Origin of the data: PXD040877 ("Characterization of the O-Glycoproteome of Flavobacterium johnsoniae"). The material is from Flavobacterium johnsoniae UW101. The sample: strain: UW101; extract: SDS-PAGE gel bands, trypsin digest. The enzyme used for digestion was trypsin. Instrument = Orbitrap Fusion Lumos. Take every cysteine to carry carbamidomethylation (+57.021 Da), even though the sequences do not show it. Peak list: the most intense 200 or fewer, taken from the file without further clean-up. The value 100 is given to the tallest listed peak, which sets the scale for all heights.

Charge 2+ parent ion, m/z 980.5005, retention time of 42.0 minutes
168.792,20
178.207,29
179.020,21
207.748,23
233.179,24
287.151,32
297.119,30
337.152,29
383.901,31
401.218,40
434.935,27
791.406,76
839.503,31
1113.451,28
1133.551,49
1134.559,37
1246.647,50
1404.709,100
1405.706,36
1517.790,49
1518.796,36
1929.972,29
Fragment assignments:
- 401.218: y3 +PER
- 791.406: y6 +YNL
- 1133.551: y9 +QVD
- 1246.647: y10 +I
- 1404.709: y12 +GT
- 1517.790: y13 +L
- 287.151: a2
- 1134.559: y9 M+1
- 1405.706: y12 M+1
- 1518.796: y13 M+1
Best hit: QWQLGTIQVDYNLPER (fairly confident)
Mods: none | Molecular formula: C88H134N24O27 | Monoisotopic mass: 1958.9850 Da | Bonds covered: 6 of 15 | Protein: Threonine--tRNA ligase (thrS, A5FP01) | Organism: Flavobacterium johnsoniae | Precursor neutral mass: 1958.986 Da | Order not shown by the fragments: Q1-Q3, G5-T6, Q8-D10, Y11-L13, P14-R16